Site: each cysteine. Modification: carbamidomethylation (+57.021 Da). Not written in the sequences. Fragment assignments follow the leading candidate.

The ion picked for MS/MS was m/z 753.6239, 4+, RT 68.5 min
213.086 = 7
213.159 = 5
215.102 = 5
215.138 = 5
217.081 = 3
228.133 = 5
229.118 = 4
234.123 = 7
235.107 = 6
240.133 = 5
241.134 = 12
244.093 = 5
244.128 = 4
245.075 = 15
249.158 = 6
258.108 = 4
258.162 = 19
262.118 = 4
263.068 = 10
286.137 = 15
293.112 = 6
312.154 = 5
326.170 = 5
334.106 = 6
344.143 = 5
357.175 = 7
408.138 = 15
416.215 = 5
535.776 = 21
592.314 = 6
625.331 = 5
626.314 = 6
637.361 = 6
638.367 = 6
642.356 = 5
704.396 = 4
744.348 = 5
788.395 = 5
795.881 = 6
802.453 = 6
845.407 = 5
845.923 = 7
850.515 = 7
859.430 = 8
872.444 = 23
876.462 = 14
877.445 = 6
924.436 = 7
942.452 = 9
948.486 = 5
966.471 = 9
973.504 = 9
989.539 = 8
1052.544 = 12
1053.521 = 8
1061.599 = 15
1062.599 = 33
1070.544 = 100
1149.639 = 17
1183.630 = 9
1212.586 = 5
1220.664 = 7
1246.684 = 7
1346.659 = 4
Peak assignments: 872.44 [y7], 973.50 [y8 +T], 1070.54 [y9 +P], 535.78 [y9^2+], 1183.63 [y10 +I], 592.31 [y10^2+], 795.88 [y13^2+ +DEY], 845.41 [y14^2+ +V], 942.45 [y24^3+], 642.36 [b5], 876.46 [b7 +YA], 989.54 [b8 +L], 626.31 [b10^2+ +M(+15.99)D], 1052.54 [y9-18], 1053.52 [y9-17], 625.33 [b5-17], 788.40 [b6-17], 859.43 [b7-17], 258.16 [a2], 215.10 [internal VD], 217.08 [internal DE-28], 229.12 [internal VE], 235.11 [internal YA], 244.13 [internal DK], 245.08 [internal DE], 263.07 [internal M(+15.99)D], 293.11 [internal EY], 334.11 [internal M(+15.99)DA], 344.14 [internal VDE], 408.14 [internal DEY]
Putative peptide: WVDKIYALM(+15.99)DAVDEYIPTPERDVEK (90%)
Mods: oxidation on M9; Elemental formula: C136H207N31O44S; Explained intensity: 58%; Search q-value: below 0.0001; Source protein: Elongation factor Tu, chloroplastic (tufA, A0T0K6); Protein positions: 195-219; Neutral mass: 3010.466 Da; Residues whose order the peaks leave open: V2-I5, Y6-A7, M9-D10, D13-Y15, P19-K25
Probable co-eluting peptide: GDIASPDLVSYVLR/2 at m/z 752.90, with 286.14 [b3], 357.18 [b4], 637.36 [y5], 1061.60 [y9]

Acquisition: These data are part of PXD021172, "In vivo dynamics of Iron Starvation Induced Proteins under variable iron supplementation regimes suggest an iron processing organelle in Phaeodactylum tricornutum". The analysed material came from Phaeodactylum tricornutum. Experimental condition: material: cells. Proteins were cut into peptides with trypsin. The instrument used was Q Exactive Plus.